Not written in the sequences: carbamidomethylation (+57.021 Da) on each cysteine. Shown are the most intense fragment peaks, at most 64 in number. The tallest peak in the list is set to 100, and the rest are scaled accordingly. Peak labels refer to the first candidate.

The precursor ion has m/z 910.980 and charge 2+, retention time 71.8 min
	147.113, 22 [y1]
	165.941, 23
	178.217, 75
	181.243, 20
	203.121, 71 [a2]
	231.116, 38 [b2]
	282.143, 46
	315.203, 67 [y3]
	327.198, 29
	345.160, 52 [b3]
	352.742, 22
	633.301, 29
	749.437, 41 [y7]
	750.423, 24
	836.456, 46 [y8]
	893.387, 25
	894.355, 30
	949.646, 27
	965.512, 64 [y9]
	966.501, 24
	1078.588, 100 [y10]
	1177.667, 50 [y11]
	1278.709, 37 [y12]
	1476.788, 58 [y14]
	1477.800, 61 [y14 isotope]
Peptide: MVNPTTVLESPHSLPAK (confidence 99%)
Elemental formula: C80H133N21O25S; Calculated mass: 1819.9502 Da; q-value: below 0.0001; Protein: E3 ubiquitin-protein ligase HUWE1 (HUWE1, Q7Z6Z7); Protein positions: 1209-1225; Protein's organism: Homo sapiens; Neutral mass: 1819.945 Da; Order not fixed by the main ion series: M1-V2, P4-T5, P11-L14, P15-A16

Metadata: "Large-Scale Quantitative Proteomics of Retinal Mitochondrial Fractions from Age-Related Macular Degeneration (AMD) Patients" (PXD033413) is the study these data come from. Biological source: Homo sapiens. Recorded for this sample: material: retinal pigment epithelium, organelle-enriched fraction; clinical group: no AMD (Minnesota Grading System stage 1). The peptides come from proteins digested with trypsin. Which instrument? Orbitrap Fusion Lumos.